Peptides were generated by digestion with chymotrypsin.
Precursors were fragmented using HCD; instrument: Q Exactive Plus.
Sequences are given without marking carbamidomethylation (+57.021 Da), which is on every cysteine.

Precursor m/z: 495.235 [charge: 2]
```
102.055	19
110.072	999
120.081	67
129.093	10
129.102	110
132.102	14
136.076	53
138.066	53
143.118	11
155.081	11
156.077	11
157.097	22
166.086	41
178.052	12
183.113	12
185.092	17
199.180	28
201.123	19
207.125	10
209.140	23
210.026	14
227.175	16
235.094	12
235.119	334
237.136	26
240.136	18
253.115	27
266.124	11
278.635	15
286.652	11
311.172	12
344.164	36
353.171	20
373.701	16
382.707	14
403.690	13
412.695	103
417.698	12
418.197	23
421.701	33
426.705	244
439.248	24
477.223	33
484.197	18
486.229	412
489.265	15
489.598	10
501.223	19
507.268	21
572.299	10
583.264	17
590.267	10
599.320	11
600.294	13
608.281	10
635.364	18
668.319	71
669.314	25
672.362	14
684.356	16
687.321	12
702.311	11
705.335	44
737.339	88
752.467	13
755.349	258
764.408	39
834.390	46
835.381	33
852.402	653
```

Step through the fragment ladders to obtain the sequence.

The precursor is at m/z 495.235, its charge is 2+, and its neutral mass is 988.455 Da.

The y-ion series, read from the C-terminus, with a start of 19.018 (water plus a proton):
y1 166.086: +147.068 = F
y2 253.115: +87.029 = S
y ion 668.319: +415.204 = an unresolved gap
y ion 755.349: +87.030 = S
y ion 852.402: +97.053 = P
How far from the last y ion to MH+? 137.06 = H

These singly charged ions give only part of the sequence: HPS[415.204]SF.

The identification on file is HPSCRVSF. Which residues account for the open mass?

The gap of 415.204 is C[Carbamidomethyl]RV, calculated 415.200.
Its calculated mass is 988.455 Da, and the precursor gives 988.455.

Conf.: 99%
Identified fragments: immonium H 110.072, y7 852.402, prec-H2O 2+ 486.229, b2 235.119, y6 755.349, y7 2+ 426.705, b7 2+ 412.695, y5 668.319, immonium F 120.081, y7-H2O 834.390, y1 166.086, y7-NH3 835.381, y2 253.115, internal PS-CO 157.097, internal PSCR 501.223, internal PS 185.092, b7-H2O 2+ 403.690, internal PSCRV 600.294, y7-H2O 2+ 417.698, internal PSCRVS 687.321, a2 207.125